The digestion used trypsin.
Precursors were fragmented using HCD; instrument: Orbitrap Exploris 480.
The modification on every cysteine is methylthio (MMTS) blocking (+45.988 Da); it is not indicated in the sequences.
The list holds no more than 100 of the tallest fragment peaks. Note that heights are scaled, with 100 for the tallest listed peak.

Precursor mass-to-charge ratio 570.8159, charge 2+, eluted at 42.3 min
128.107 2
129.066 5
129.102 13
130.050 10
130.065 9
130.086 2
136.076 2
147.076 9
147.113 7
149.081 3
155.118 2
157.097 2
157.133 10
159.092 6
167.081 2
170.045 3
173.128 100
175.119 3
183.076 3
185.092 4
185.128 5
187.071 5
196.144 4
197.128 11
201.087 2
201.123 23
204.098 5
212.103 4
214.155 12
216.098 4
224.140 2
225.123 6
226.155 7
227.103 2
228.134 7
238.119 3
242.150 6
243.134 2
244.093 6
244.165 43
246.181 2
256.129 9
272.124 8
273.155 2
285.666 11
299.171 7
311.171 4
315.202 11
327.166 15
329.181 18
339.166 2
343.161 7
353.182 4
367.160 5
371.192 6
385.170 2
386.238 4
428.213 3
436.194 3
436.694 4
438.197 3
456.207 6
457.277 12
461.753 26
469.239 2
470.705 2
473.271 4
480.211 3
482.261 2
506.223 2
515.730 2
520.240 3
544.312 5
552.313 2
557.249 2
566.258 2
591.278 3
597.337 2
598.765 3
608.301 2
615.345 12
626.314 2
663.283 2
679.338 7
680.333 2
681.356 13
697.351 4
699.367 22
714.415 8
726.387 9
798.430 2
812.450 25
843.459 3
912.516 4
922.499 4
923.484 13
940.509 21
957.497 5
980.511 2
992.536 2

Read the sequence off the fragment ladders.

Neutral mass 1139.617 Da (precursor m/z 570.8159, 2+).

y ladder as read from the C-terminus, with water plus a proton (19.018) as the base:
y1 147.113: +128.095 = K
y2 244.165: +97.052 = P
y3 315.202: +71.037 = A
y4 386.238: +71.036 = A
y5 473.271: +87.033 = S
y7 699.367: +226.096 = tentatively E + P, order unknown
y8 812.450: +113.083 = L/I
y9 940.509: +128.059 = Q
Remaining mass between the last y ion and MH+: 200.12 = tentatively L/I + S, or T + V, order unknown

The b-ion series, read from the N-terminus, with a start of 1.007 (one proton):
b2 201.123: +200.116 = tentatively L/I + S, or T + V, order unknown
b3 329.181: +128.058 = Q

Together the steps give [200.116 Da]QL[226.096 Da]SAAPK, with each open stretch written as its mass. Any L could be I.

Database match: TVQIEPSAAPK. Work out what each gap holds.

200.116: TV, 200.116 by calculation
226.096: EP, 226.095 by calculation
Total: 1139.619 Da calculated, 1139.617 Da from the precursor.

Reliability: confident, 99%
Matched peaks: a2 (173.128); y2 (244.165); y9-H2O 2+ (461.753); y8 (812.450); b2 (201.123); y7 (699.367); y9 (940.509); b3 (329.181); PSAA internal (327.166); y1-H2O (129.102); y7-H2O (681.356); y9-NH3 (923.484); QI-CO internal (214.155); y3 (315.202); y6 2+ (285.666); PSA internal (256.129); y1 (147.113); y2-H2O (226.155); y5-H2O 2+ (228.134); QIE internal (371.192); QI internal (242.150); IE-H2O internal (225.123); y5 (473.271); y4 (386.238); QIE-H2O internal (353.182); y9-H2O (922.499); b3-H2O (311.171); PS internal (185.092); PSA-H2O internal (238.119); IE internal (243.134); y1-NH3 (130.086); EP internal (227.103); PS-H2O internal (167.081); y6-H2O (552.313); PS-CO internal (157.097); EPSA internal (385.170)
Likely also present: ALNEVASPNVK, charge 2, m/z 571.31; its peaks: b2 (185.128); y2 (246.181); b3 (299.171); b4 (428.213); y4 (457.277); y5 (544.312); y6 (615.345); y7 (714.415); y8 (843.459); y9 (957.497)